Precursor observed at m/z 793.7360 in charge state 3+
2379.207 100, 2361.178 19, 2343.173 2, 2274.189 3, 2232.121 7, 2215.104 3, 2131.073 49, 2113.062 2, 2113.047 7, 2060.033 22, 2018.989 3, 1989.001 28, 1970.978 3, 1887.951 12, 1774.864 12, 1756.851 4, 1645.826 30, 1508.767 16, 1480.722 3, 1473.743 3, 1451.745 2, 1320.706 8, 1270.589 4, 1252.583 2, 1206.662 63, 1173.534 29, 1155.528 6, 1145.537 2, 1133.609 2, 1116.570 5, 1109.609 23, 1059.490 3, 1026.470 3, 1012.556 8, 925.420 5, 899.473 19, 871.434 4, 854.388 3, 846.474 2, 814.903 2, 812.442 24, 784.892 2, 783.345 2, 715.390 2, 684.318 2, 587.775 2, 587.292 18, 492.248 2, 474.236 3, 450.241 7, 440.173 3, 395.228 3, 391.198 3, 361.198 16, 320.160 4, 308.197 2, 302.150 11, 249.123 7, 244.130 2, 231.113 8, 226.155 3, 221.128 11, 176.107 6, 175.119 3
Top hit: FTAATLEHGMNPPISPKPEWR [confident, 99%]
Modifications: none
Molecular formula: C108H163N29O30S
Calculated monoisotopic mass: 2378.1841 Da
Backbone bonds with an ion: 19 of 20
Precursor neutral mass: 2378.186 Da
Explained peaks:
1206.66  y10
2131.07  y19
1645.83  y14
1173.53  b11
1989.00  y17
812.44  y6
1109.61  y9
2060.03  y18
899.47  y7
587.29  y4
361.20  y2
1508.77  y13
1887.95  y16
1774.86  y15
302.15  b3-H2O
221.13  a2
1320.71  y11
231.11  b2-H2O
1012.56  y8
249.12  b2
2232.12  y20
450.24  y7++
1155.53  b11-H2O
1116.57  y20++
1756.85  y15-H2O
1270.59  b12
320.16  b3
871.43  b8
1059.49  b10
175.12  y1
2215.10  y20-NH3
2018.99  b19
226.16  internal PK
391.20  b4
440.17  internal HGMN
1480.72  b14
395.23  internal PPIS
1970.98  y17-H2O
474.24  b5-H2O
1451.75  y12
2113.06  y19-H2O
244.13  internal TAA
814.90  y14-NH3++
492.25  b5
684.32  b13++
1252.58  b12-H2O
1145.54  a11
308.20  internal PPI
715.39  y5

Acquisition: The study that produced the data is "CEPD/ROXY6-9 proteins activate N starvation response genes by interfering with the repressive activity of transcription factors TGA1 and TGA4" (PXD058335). Biological source: Arabidopsis thaliana. Conditions of this sample: strain: Col-0; material: root; treatment: biotin 150 µM, 1 h; extract: streptavidin pull-down of biotinylated proteins. Protein digestion was performed with trypsin. Instrument of acquisition: Q Exactive HF. The software merged each recognised isotope cluster into one peak at charge 1.